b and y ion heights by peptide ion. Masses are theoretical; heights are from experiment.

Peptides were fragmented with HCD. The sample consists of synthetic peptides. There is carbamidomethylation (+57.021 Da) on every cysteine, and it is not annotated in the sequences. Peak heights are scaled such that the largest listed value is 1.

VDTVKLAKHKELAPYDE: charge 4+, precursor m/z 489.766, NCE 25
```text
603.668,1.00 [b16+++]
148.060,0.64 [y1+]
510.972,0.46 [b14+++]
565.326,0.31 [b15+++]
263.087,0.30 [y2+]
717.427,0.24 [b13++]
478.621,0.14 [b13+++]
215.103,0.10 [b2+]
417.247,0.06 [b11+++]
619.663,0.04 [y16+++]
316.150,0.03 [b3+]
681.909,0.03 [b12++]
847.485,0.03 [b15++]
454.942,0.02 [b12+++]
523.203,0.02 [y4+]
581.321,0.02 [y15+++]
727.435,0.02 [b7+]
765.954,0.01 [b14++]
```

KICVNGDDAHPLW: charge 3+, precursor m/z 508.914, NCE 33
```text
205.097,1.00 [y1+]
415.234,0.32 [y3+]
402.217,0.29 [b3+]
501.285,0.23 [b4+]
555.753,0.21 [b10++]
738.357,0.14 [y6+]
242.186,0.13 [b2+]
318.181,0.11 [y2+]
336.679,0.08 [b6++]
604.280,0.07 [b11++]
910.405,0.07 [y8+]
973.441,0.07 [b9+]
623.330,0.06 [y5+]
660.822,0.06 [b12++]
552.293,0.05 [y4+]
615.328,0.04 [b5+]
672.350,0.04 [b6+]
853.384,0.04 [y7+]
902.404,0.04 [b8+]
1110.500,0.04 [b10+]
308.168,0.03 [b5++]
787.377,0.03 [b7+]
201.612,0.02 [b3++]
251.146,0.01 [b4++]
```

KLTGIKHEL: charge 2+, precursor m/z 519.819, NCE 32
```text
797.452,1.00 [y7+]
398.203,0.80 [y3+]
910.536,0.40 [y8+]
454.272,0.37 [b8++]
526.298,0.30 [y4+]
242.186,0.25 [b2+]
696.404,0.25 [y6+]
513.340,0.17 [b5+]
641.434,0.15 [b6+]
399.229,0.10 [y7++]
343.234,0.07 [b3+]
400.255,0.07 [b4+]
455.771,0.07 [y8++]
639.382,0.07 [y5+]
778.493,0.07 [b7+]
132.102,0.05 [y1+]
261.145,0.05 [y2+]
389.750,0.05 [b7++]
```

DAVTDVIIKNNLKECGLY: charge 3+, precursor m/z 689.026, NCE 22
```text
890.469,1.00 [y15++]
182.081,0.67 [y1+]
940.003,0.42 [y16++]
187.071,0.25 [b2+]
286.140,0.25 [b3+]
839.945,0.25 [y14++]
942.498,0.25 [b17++]
732.898,0.17 [y12++]
782.432,0.08 [y13++]
885.956,0.08 [b16++]
```

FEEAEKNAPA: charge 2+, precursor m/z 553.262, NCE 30
```text
187.108,1.00 [y2+]
277.118,0.59 [b2+]
829.405,0.36 [y8+]
919.416,0.34 [b8+]
700.362,0.17 [y7+]
500.283,0.12 [y5+]
406.161,0.11 [b3+]
958.448,0.08 [y9+]
258.145,0.07 [y3+]
848.378,0.06 [b7+]
477.198,0.05 [b4+]
606.241,0.05 [b5+]
734.336,0.03 [b6+]
350.685,0.02 [y7++]
```

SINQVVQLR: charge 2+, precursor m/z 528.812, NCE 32
```text
856.500,1.00 [y7+]
515.330,0.91 [y4+]
614.398,0.71 [y5+]
742.457,0.38 [y6+]
175.119,0.27 [y1+]
416.262,0.27 [y3+]
201.123,0.20 [b2+]
288.203,0.12 [y2+]
315.166,0.08 [b3+]
443.225,0.06 [b4+]
542.293,0.03 [b5+]
428.754,0.02 [y7++]
```

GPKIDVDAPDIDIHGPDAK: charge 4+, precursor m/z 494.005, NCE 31
```text
589.296,1.00 [y11++]
725.383,0.85 [b7+]
218.150,0.82 [y2+]
511.287,0.70 [b5+]
487.251,0.63 [y5+]
393.200,0.48 [y11+++]
624.310,0.44 [y6+]
610.356,0.39 [b6+]
540.770,0.32 [y10++]
852.421,0.31 [y8+]
363.195,0.23 [b7++]
369.201,0.23 [y7++]
796.420,0.23 [b8+]
483.256,0.22 [y9++]
283.176,0.18 [b3+]
488.244,0.17 [y14+++]
737.394,0.17 [y7+]
147.113,0.16 [y1+]
396.261,0.16 [b4+]
1080.532,0.16 [y10+]
965.505,0.15 [y9+]
430.230,0.14 [y4+]
312.659,0.09 [y6++]
155.081,0.08 [b2+]
426.714,0.08 [y8++]
624.815,0.08 [y12++]
256.147,0.07 [b5++]
333.177,0.04 [y3+]
398.714,0.02 [b8++]
416.879,0.02 [y12+++]
305.682,0.01 [b6++]
```

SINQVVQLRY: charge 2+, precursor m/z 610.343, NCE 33
```text
678.393,1.00 [y5+]
777.462,0.66 [y6+]
1019.563,0.60 [y8+]
579.325,0.38 [y4+]
905.520,0.29 [y7+]
201.123,0.19 [b2+]
451.266,0.15 [y3+]
338.182,0.12 [y2+]
443.225,0.11 [b4+]
315.166,0.09 [b3+]
542.293,0.05 [b5+]
339.700,0.02 [y5++]
182.081,0.01 [y1+]
510.285,0.01 [y8++]
```

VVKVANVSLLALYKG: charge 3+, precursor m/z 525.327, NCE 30
```text
551.319,1.00 [y5+]
664.403,0.62 [y6+]
367.198,0.39 [y3+]
777.487,0.38 [y7+]
204.134,0.35 [y2+]
480.282,0.34 [y4+]
611.388,0.27 [b6+]
797.488,0.25 [b8+]
864.519,0.25 [y8+]
910.572,0.24 [b9+]
710.456,0.19 [b7+]
199.144,0.18 [b2+]
512.332,0.17 [b10++]
355.732,0.15 [b7++]
688.419,0.15 [y13++]
399.248,0.12 [b8++]
332.705,0.09 [y6++]
```

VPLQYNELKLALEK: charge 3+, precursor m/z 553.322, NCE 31
```text
731.419,1.00 [y12++]
779.946,0.87 [y13++]
674.877,0.74 [y11++]
147.113,0.35 [y1+]
573.361,0.35 [y5+]
610.848,0.35 [y10++]
197.128,0.26 [b2+]
701.456,0.23 [y6+]
460.277,0.19 [y4+]
276.155,0.16 [y2+]
407.773,0.16 [y7++]
1220.688,0.16 [y10+]
844.420,0.13 [b7+]
389.239,0.10 [y3+]
814.540,0.10 [y7+]
957.504,0.10 [b8+]
1057.625,0.10 [y9+]
715.377,0.06 [b6+]
943.582,0.06 [y8+]
351.231,0.03 [y6++]
438.271,0.03 [b4+]
529.316,0.03 [y9++]
635.364,0.03 [b11++]
```

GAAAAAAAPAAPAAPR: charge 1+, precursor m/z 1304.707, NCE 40
```text
413.214,1.00 [b6+]
484.251,0.74 [b7+]
342.177,0.73 [b5+]
271.140,0.45 [b4+]
511.299,0.39 [y5+]
272.172,0.38 [y2+]
200.103,0.25 [b3+]
750.426,0.24 [y8+]
555.289,0.23 [b8+]
175.119,0.21 [y1+]
343.209,0.15 [y3+]
582.336,0.13 [y6+]
652.341,0.10 [b9+]
821.463,0.09 [y9+]
723.378,0.07 [b10+]
892.500,0.05 [y10+]
129.066,0.04 [b2+]
414.246,0.04 [y4+]
794.416,0.04 [b11+]
963.537,0.04 [y11+]
653.373,0.03 [y7+]
1034.574,0.03 [y12+]
1176.648,0.02 [y14+]
1105.611,0.01 [y13+]
```

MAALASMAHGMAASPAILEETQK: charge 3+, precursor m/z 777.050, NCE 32
```text
274.122,1.00 [b3+]
203.085,0.76 [b2+]
1028.562,0.68 [y9+]
747.388,0.58 [y6+]
634.304,0.32 [y5+]
514.785,0.30 [y9++]
860.472,0.30 [y7+]
1064.032,0.26 [y21++]
147.113,0.24 [y1+]
931.509,0.24 [y8+]
971.972,0.24 [y19++]
376.219,0.22 [y3+]
791.898,0.22 [y15++]
505.262,0.21 [y4+]
1115.594,0.21 [y10+]
941.433,0.19 [b10+]
1445.730,0.18 [y14+]
1099.551,0.17 [y22++]
936.453,0.14 [y18++]
387.206,0.13 [b4+]
1301.580,0.12 [b14+]
1186.631,0.11 [y11+]
1257.668,0.11 [y12+]
1214.548,0.09 [b13+]
1072.474,0.08 [b11+]
1143.511,0.08 [b12+]
275.171,0.07 [y2+]
471.220,0.07 [b10++]
827.417,0.07 [y16++]
884.412,0.07 [b9+]
458.243,0.06 [b5+]
558.301,0.06 [y10++]
572.259,0.06 [b12++]
892.937,0.05 [y17++]
1582.789,0.05 [y15+]
545.275,0.04 [b6+]
723.369,0.04 [y14++]
```

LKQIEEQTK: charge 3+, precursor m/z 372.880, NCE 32
```text
147.113,1.00 [y1+]
248.160,0.93 [y2+]
370.245,0.90 [b3+]
505.262,0.58 [y4+]
634.304,0.50 [y5+]
242.186,0.43 [b2+]
747.388,0.32 [y6+]
483.329,0.19 [b4+]
376.219,0.12 [y3+]
502.275,0.12 [y8++]
875.447,0.12 [y7+]
```